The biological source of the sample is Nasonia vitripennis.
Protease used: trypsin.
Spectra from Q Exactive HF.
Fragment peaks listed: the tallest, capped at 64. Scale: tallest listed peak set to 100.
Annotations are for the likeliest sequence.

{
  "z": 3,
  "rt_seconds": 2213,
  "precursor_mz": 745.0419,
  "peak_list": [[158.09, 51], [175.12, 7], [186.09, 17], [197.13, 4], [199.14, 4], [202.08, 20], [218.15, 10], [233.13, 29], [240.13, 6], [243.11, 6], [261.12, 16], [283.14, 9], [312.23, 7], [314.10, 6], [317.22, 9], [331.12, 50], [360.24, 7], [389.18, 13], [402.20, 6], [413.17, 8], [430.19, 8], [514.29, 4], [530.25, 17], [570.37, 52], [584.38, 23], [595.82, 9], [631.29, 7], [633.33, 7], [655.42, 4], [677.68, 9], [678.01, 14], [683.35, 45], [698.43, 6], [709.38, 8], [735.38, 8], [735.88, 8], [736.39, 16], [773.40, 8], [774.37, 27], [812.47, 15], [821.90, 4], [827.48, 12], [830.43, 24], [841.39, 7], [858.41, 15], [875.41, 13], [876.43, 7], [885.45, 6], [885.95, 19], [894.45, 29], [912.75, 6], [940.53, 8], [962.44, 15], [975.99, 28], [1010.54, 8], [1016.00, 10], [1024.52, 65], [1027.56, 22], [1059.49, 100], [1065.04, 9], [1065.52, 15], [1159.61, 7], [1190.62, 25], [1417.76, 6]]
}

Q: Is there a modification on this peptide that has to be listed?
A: Nope.

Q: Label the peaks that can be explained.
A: 158.09 -> a2, 186.09 -> b2, 233.13 -> internal-PY-CO, 243.11 -> internal-QN, 261.12 -> internal-PY, 283.14 -> b3, 360.24 -> y3, 389.18 -> internal-PYQ, 514.29 -> y9^2, 570.37 -> y5, 595.82 -> y10^2, 631.29 -> internal-PYQNQ, 683.35 -> y17^3, 698.43 -> y6, 709.38 -> y12^2, 773.40 -> y13^2, 812.47 -> y7, 830.43 -> y14^2, 885.45 -> y15-H2O^2, 885.95 -> y15-NH3^2, 894.45 -> y15^2, 940.53 -> y8, 975.99 -> y16^2, 1010.54 -> y9-NH3, 1016.00 -> y17-NH3^2, 1024.52 -> y17^2, 1027.56 -> y9, 1190.62 -> y10, 1417.76 -> y12

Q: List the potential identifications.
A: NAPYQNQNIYSQNQPLGRK [0.99]